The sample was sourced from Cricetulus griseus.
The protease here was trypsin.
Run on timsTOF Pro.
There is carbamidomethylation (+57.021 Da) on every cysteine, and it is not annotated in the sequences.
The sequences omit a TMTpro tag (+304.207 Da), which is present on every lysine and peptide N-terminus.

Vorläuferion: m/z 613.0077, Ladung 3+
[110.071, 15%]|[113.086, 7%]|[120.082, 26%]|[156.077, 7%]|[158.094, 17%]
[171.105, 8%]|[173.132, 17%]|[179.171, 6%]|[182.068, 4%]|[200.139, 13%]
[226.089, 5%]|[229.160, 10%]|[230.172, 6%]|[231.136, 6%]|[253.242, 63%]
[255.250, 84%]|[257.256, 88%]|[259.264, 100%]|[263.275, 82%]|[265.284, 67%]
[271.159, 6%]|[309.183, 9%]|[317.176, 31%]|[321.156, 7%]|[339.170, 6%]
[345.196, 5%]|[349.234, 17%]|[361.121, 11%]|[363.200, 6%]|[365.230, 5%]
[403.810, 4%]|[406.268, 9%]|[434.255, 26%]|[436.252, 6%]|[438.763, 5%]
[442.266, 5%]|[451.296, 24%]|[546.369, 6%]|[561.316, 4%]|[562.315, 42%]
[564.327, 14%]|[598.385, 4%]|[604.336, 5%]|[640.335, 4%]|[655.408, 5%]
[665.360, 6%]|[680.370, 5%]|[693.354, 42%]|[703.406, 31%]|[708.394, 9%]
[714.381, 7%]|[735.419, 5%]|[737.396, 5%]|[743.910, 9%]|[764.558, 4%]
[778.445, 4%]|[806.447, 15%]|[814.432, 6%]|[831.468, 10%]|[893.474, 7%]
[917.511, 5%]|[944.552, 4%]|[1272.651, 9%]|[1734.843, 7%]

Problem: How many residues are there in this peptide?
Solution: 13 residues in total.

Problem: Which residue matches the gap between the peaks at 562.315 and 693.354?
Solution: Between the peaks lies a gap of 131.039, matching methionine (M), for which the residue mass is 131.040.

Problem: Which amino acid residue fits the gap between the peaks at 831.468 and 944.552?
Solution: The difference is 113.084, which corresponds to leucine or isoleucine (L/I), residue mass 113.084.

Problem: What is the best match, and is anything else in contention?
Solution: EQMISLQNLLTSR
Match confidence: 0.99
Not ruled out: nothing close

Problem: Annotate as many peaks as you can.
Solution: b3 = 693.35, b2 = 562.32, y6 = 703.41, b1 = 434.26, y1-NH3 = 158.09, b4 = 806.45, y10-NH3++ = 564.33, y7 = 831.47, a1 = 406.27, b5 = 893.47, a3 = 665.36, y3 = 363.20, y7-NH3 = 814.43, int ISLQ = 442.27, a4 = 778.45, y8 = 944.55